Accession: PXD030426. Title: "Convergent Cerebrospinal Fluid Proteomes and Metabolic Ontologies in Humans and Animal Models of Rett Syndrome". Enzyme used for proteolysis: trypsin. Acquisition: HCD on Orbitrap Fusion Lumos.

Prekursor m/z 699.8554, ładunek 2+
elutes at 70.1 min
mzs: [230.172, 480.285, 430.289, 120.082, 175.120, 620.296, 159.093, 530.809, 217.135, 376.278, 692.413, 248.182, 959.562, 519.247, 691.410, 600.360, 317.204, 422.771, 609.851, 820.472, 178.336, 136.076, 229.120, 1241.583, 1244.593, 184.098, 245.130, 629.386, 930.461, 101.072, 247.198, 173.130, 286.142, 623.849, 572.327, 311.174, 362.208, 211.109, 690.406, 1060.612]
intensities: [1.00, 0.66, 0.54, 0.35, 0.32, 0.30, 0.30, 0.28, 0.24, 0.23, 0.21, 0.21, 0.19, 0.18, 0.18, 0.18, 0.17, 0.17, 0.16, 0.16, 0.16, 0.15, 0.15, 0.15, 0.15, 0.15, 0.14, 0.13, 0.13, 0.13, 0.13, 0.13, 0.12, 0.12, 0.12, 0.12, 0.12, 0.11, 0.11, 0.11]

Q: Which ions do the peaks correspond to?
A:
175.120 → y1 +R
519.247 → b2 +[TMT6plex]-C[Carbamidomethyl]E
620.296 → b3 +T
930.461 → b6 +PVN
362.208 → a1
120.082 → Imm-F
230.172 → tag ion

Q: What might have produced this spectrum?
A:
* [TMT6plex]-C[Carbamidomethyl]ETPVNFFR: 95%

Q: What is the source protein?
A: SLIT and NTRK-like protein 1 (SLITRK1, Q96PX8, Homo sapiens), residues 558 to 566 (shared; other genes: 1).

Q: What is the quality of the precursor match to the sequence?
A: Theory gives m/z 699.8555; the error is then -0.2 ppm.